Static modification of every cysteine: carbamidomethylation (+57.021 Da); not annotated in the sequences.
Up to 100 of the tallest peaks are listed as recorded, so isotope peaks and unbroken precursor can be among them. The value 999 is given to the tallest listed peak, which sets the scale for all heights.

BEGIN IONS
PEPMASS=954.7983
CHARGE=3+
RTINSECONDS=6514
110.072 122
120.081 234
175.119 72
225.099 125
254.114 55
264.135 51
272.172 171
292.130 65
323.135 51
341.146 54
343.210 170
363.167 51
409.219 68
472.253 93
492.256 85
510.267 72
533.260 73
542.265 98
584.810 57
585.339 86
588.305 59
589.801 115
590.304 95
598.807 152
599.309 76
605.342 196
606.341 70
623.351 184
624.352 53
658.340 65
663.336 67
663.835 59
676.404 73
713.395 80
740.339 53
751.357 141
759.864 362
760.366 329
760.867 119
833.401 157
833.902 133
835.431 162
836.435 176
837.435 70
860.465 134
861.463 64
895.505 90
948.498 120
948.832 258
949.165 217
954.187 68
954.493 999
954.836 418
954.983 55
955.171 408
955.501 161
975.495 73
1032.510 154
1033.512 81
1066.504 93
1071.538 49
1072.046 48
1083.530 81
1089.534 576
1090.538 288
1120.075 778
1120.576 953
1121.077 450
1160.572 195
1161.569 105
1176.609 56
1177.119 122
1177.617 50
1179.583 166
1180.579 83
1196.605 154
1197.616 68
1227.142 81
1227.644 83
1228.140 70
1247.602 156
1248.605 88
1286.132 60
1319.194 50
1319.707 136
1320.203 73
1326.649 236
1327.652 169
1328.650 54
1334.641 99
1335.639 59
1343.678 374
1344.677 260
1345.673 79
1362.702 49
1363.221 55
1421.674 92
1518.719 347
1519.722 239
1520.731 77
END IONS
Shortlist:
- QYALSGHPTQIFPSSSAGGDFQLEAPR picked at isotope +1 (0.90)
Formula: C127H189N35O41; Cleavages seen: 19 of 26; Source protein: Zinc finger protein 169 (ZNF169, Q14929); Organism: Homo sapiens
Annotation: 175.119 [y(1)], 272.172 [y(2)], 343.210 [y(3)], 472.253 [y(4)], 585.339 [y(5)], 713.395 [y(6)], 860.465 [y(7)], 975.495 [y(8)], 1032.510 [y(9)], 1089.534 [y(10)], 1160.572 [y(11)], 1247.602 [y(12)], 1334.641 [y(13)], 1421.674 [y(14)], 1518.719 [y(15)], 759.864 [y(15)++], 833.401 [y(16)++], 292.130 [b(2)], 363.167 [b(3)], 1083.530 [b(10)], 542.265 [b(10)++], 1196.605 [b(11)], 598.807 [b(11)++], 1343.678 [b(12)], 1071.538 [y(10)-H2O], 751.357 [y(15)-NH3++], 740.339 [b(7)-NH3], 1066.504 [b(10)-NH3], 533.260 [b(10)-H2O++], 1179.583 [b(11)-NH3], 589.801 [b(11)-H2O++], 1326.649 [b(12)-NH3], 663.336 [b(12)-H2O++], 264.135 [a(2)], 110.072 [immonium H], 120.081 [immonium F], 590.304 [b(11)-H2O++ isotope], 599.309 [b(11)++ isotope], 663.835 [b(12)-H2O++ isotope], 760.366 [y(15)++ isotope], 760.867 [y(15)++ 2nd isotope], 833.902 [y(16)++ isotope], 861.463 [y(7) isotope], 1033.512 [y(9) isotope], 1090.538 [y(10) isotope], 1161.569 [y(11) isotope], 1180.579 [b(11)-NH3 isotope], 1197.616 [b(11) isotope], 1248.605 [y(12) isotope], 1327.652 [b(12)-NH3 isotope], 1328.650 [b(12)-NH3 2nd isotope], 1335.639 [y(13) isotope], 1344.677 [b(12) isotope], 1345.673 [b(12) 2nd isotope], 1519.722 [y(15) isotope], 1520.731 [y(15) 2nd isotope]

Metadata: Material from Homo sapiens was analysed. Recorded for this sample: strain: U2OS; material: cells; method: Q Exactive HF. Peptides were generated by digestion with trypsin. Fragmentation mode: HCD.